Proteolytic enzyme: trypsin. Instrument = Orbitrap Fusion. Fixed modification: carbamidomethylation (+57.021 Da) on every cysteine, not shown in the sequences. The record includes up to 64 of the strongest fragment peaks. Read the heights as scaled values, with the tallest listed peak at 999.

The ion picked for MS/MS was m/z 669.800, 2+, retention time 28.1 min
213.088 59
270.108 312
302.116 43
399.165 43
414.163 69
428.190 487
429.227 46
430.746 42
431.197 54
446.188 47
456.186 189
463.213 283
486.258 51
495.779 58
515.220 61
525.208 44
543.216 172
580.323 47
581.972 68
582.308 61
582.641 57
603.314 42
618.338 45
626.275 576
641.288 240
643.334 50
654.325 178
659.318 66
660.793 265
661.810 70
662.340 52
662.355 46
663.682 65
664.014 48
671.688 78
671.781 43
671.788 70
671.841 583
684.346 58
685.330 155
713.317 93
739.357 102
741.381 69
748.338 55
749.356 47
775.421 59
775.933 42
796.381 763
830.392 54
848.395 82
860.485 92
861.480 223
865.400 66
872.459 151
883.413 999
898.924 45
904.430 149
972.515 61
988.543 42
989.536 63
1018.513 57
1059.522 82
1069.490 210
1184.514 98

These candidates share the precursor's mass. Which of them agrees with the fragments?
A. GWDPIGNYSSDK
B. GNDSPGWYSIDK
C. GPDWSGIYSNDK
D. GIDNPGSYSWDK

Final answer: C, GPDWSGIYSNDK.

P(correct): 99%
Marked peaks: {"213.088": "internal PD", "270.108": "b3", "399.165": "internal PDW", "428.190": "a4", "446.188": "y4-17", "456.186": "b4", "463.213": "y4", "515.220": "a5", "525.208": "b5-18", "543.216": "b5", "626.275": "y5", "641.288": "y11^2+", "660.793": "precursor-18^2+", "685.330": "a7", "713.317": "b7", "739.357": "y6", "796.381": "y7", "865.400": "y8-18", "883.413": "y8", "1069.490": "y9", "1184.514": "y10"}